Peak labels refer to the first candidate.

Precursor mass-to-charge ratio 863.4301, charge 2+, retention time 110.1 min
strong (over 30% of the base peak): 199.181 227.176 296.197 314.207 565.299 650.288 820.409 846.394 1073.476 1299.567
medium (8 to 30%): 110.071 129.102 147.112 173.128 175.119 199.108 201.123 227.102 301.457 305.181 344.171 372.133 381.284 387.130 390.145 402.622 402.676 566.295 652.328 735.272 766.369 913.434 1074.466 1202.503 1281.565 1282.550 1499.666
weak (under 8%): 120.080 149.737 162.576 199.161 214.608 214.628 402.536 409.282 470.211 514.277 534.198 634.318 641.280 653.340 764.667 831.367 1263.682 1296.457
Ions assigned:
- imm. F, 120.080
- y1-H2O, 129.102
- y1, 147.112
- int. IS-CO, 173.128
- int. PE-CO, 199.108
- a2, 199.181
- int. IS, 201.123
- int. PE, 227.102
- b2, 227.176
- b3-H2O, 296.197
- y3, 305.181
- b3, 314.207
- int. PEC[+57.0215], 387.130
- b4-H2O, 409.282
- int. PEC[+57.0215]F, 534.198
- y5, 565.299
- y6-H2O, 634.318
- y11-H2O^2, 641.280
- y11^2, 650.288
- y6, 652.328
- int. PEC[+57.0215]FNS, 735.272
- y7, 766.369
- y8, 913.434
- y9, 1073.476
- y10, 1202.503
- y11-H2O, 1281.565
- y11-NH3, 1282.550
- y11, 1299.567
- y13, 1499.666
Possible peptides:
* IISLPEC[+57.0215]FNSPYGTK (99%)
Mods: carbamidomethylation on C7; Chemical formula: C78H120N18O24S; Theoretical neutral mass: 1724.8444 Da; Mass error: +0.7 ppm; Bond coverage: 11 of 14; Measured neutral mass: 1724.846 Da; Stretches of unproven order: P11-Y12, G13-T14

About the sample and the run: The material is from Sus scrofa domesticus. The digestion used trypsin. MS/MS on Q Exactive HF, fragmentation by HCD.